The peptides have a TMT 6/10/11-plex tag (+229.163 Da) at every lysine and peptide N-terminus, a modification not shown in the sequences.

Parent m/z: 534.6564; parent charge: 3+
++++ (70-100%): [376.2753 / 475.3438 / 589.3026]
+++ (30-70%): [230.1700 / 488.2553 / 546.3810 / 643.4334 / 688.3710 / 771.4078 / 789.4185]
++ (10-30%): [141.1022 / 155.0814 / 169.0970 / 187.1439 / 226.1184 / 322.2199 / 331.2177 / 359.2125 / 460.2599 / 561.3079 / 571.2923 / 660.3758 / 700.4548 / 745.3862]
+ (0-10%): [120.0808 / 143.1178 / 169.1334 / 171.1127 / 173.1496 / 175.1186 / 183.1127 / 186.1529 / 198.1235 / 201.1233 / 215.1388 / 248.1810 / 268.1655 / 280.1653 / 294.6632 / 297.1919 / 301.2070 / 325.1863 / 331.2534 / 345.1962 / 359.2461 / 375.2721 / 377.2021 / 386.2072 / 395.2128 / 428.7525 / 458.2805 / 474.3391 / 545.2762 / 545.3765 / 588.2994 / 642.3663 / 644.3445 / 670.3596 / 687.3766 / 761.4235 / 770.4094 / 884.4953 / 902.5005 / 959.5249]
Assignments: 376.2753 is y1 | 475.3438 is y2 | 546.3810 is y3 | 643.4334 is y4 | 322.2199 is y4^2 | 700.4548 is y5 | 359.2125 is b1 | 488.2553 is b2 | 589.3026 is b3 | 688.3710 is b4 | 789.4185 is b5 | 902.5005 is b6 | 959.5249 is b7 | 359.2461 is y1-NH3 | 571.2923 is b3-H2O | 670.3596 is b4-H2O | 771.4078 is b5-H2O | 884.4953 is b6-H2O | 331.2177 is a1 | 460.2599 is a2 | 561.3079 is a3 | 660.3758 is a4 | 761.4235 is a5 | 141.1022 is internal PA-CO | 143.1178 is internal LG-CO | 155.0814 is internal GP | 169.0970 is internal PA | 171.1127 is internal LG | 183.1127 is internal TV-H2O | 187.1439 is internal TL-CO | 201.1233 is internal TV | 215.1388 is internal TL | 226.1184 is internal GPA | 268.1655 is internal LGP | 325.1863 is internal GPAV | 230.1700 is intact tag
Sequence: EETVTLGPAVK
P(correct): 99%
Calculated monoisotopic mass: 1600.9442 Da; Cleavages seen: 10 of 10; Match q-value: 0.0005; Residues the ladder does not order: none

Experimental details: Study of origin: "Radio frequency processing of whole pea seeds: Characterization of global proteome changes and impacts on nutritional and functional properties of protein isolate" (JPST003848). Sample: Lathyrus oleraceus subsp. oleraceus. Conditions of this sample: material: seed protein isolate. Digestion of the proteins employed trypsin. Instrument used: Q Exactive. Fragmentation used: HCD.